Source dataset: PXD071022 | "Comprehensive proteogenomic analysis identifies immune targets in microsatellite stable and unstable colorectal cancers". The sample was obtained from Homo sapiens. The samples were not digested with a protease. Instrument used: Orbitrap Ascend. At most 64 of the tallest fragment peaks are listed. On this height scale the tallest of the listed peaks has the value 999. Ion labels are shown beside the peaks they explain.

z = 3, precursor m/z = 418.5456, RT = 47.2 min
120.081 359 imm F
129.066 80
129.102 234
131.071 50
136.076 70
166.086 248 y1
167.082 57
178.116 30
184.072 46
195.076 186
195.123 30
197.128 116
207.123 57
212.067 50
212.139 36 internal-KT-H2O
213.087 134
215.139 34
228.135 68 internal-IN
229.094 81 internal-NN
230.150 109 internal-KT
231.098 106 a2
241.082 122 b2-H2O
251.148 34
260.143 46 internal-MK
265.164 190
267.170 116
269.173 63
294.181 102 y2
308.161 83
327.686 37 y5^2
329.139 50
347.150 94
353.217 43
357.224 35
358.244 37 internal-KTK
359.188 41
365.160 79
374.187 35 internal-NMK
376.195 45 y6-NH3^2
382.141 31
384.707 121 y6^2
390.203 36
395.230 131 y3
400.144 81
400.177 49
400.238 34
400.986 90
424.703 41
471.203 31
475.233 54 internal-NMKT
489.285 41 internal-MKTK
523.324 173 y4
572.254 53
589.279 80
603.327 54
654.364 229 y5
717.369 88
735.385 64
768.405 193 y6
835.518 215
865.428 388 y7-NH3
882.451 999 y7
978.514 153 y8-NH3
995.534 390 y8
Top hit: EEINNMKTKF (confidence 99%)
Mods: none; Precursor error: +2.2 ppm; Explained intensity: 59%; Bonds covered: 8 of 9; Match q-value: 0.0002; Protein: BRCA1-associated protein (BRAP, Q7Z569); Location: 436-445; Taxon: Homo sapiens; Precursor neutral mass: 1252.615 Da; Residues the ladder does not order: none